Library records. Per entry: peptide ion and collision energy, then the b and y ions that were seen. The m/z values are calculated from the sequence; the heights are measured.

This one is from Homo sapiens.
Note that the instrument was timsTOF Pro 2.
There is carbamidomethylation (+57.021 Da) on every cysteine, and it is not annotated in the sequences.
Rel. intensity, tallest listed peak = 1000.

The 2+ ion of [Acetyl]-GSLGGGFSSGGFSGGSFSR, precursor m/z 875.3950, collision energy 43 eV
mz[300.16]=356 [b3]
mz[357.18]=415 [b4]
mz[414.20]=576 [b5]
mz[471.22]=475 [b6]
mz[496.25]=593 [y4]
mz[553.27]=458 [y5]
mz[610.29]=1000 [y6]
mz[618.29]=458 [b7]
mz[697.33]=763 [y7]
mz[705.32]=746 [b8]
mz[844.39]=390 [y8]
mz[901.42]=483 [y9]
mz[958.44]=432 [y10]
mz[1045.47]=729 [y11]
mz[1053.46]=93 [b12]
mz[1132.50]=449 [y12]
mz[1279.57]=568 [y13]
mz[1450.63]=449 [y16]

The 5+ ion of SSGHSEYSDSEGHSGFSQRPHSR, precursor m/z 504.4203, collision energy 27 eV
mz[456.18]=651 [b5]
mz[496.26]=409 [y4]
mz[536.28]=1000 [y9^2]
mz[579.79]=727 [y10^2]
mz[585.23]=621 [b6]
mz[648.32]=561 [y11^2]
mz[652.36]=68 [y5]
mz[676.83]=439 [y12^2]
mz[748.29]=992 [b7]
mz[784.87]=402 [y14^2]
mz[835.32]=348 [b8]
mz[842.38]=417 [y15^2]
mz[885.90]=621 [y16^2]
mz[967.43]=477 [y17^2]

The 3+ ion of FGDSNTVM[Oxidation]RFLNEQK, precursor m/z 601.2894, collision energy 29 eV
mz[518.26]=1000 [y4]
mz[521.20]=328 [b5]
mz[641.33]=541 [y10^2]
mz[698.36]=795 [y11^2]
mz[699.83]=623 [b12^2]
mz[741.87]=475 [y12^2]
mz[799.39]=508 [y13^2]
mz[827.90]=983 [y14^2]
mz[828.38]=623 [b14^2]
mz[1180.61]=434 [y9]

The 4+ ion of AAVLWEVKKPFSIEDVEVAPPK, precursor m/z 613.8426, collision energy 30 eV
mz[244.17]=235 [y2]
mz[341.22]=480 [y3]
mz[355.23]=784 [b4]
mz[412.26]=373 [y4]
mz[511.32]=579 [y5]
mz[541.31]=98 [b5]
mz[640.37]=608 [y6]
mz[670.36]=206 [b6]
mz[769.42]=471 [b7]
mz[854.46]=647 [y8]
mz[857.46]=1000 [b15^2]
mz[907.00]=441 [b16^2]
mz[956.52]=343 [y17^2]
mz[971.52]=637 [b17^2]
mz[1096.59]=363 [y10]

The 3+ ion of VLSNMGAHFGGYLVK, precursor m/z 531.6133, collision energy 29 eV
mz[246.18]=921 [y2]
mz[300.19]=523 [b3]
mz[359.27]=484 [y3]
mz[460.75]=601 [y8^2]
mz[479.23]=131 [b9^2]
mz[522.33]=327 [y4]
mz[579.35]=405 [y5]
mz[590.30]=373 [y11^2]
mz[636.37]=177 [y6]
mz[647.32]=542 [y12^2]
mz[673.33]=163 [b7]
mz[674.33]=739 [b13^2]
mz[690.84]=1000 [y13^2]
mz[747.38]=562 [y14^2]
mz[783.44]=190 [y7]
mz[920.50]=523 [y8]
mz[991.54]=399 [y9]
mz[1048.56]=209 [y10]
mz[1179.60]=281 [y11]
mz[1234.57]=575 [b12]
mz[1347.65]=163 [b13]

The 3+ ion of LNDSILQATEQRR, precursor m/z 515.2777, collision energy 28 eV
mz[430.19]=250 [b4]
mz[444.74]=240 [y7^2]
mz[459.28]=182 [y3]
mz[501.28]=527 [y8^2]
mz[557.82]=531 [y9^2]
mz[601.34]=774 [y10^2]
mz[658.85]=469 [y11^2]
mz[715.87]=1000 [y12^2]
mz[760.41]=147 [y6]
mz[888.46]=151 [y7]
mz[1001.55]=99 [y8]

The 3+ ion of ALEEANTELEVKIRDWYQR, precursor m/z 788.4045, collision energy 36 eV
mz[443.21]=846 [b4]
mz[514.25]=1000 [b5]
mz[632.35]=846 [y9^2]
mz[652.32]=428 [y4]
mz[817.94]=615 [y12^2]
mz[868.46]=967 [y13^2]
mz[925.48]=725 [y14^2]
mz[961.00]=472 [y15^2]
mz[1025.52]=583 [y16^2]
mz[1090.04]=857 [y17^2]
mz[1146.58]=681 [y18^2]